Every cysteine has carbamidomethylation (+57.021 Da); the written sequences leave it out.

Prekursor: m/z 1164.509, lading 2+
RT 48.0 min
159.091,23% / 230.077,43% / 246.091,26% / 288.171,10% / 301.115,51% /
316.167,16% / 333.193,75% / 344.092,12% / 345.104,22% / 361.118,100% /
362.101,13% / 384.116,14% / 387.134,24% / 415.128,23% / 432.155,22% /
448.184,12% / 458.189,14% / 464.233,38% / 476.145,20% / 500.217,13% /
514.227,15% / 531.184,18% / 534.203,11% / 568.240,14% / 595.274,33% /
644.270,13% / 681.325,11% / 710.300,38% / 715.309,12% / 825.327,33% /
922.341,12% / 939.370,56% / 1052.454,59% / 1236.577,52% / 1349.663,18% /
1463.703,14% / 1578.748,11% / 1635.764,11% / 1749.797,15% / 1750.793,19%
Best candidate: MNDAFDGNNLALLNDDMMWK [confident, 99%]
PTMs: none; Formula: C99H150N26O33S3; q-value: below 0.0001; Order taken from the database: M1-N2, D6-N8, A11-L12, W19-K20
Explained peaks: 159.091 -> imm W, 230.077 -> internal-ND, 246.091 -> b2, 301.115 -> internal-NDA, 316.167 -> y2-17, 333.193 -> y2, 344.092 -> b3-17, 345.104 -> internal-NDD, 361.118 -> b3, 362.101 -> internal-DDM, 415.128 -> b4-17, 432.155 -> b4, 448.184 -> internal-NDAF, 458.189 -> internal-LNDD, 464.233 -> y3, 476.145 -> internal-NDDM, 595.274 -> y4, 710.300 -> y5, 825.327 -> y6, 922.341 -> y7-17, 939.370 -> y7, 1052.454 -> y8, 1236.577 -> y10, 1349.663 -> y11, 1463.703 -> y12, 1749.797 -> y15, 1750.793 -> y15 isotope

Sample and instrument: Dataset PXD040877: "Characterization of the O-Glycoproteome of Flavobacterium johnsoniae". Biological source: Flavobacterium johnsoniae UW101. Sample details: strain: UW101; extract: SDS-PAGE gel bands, trypsin digest. The protein sample was treated with trypsin for digestion. Note that the instrument was Orbitrap Fusion Lumos.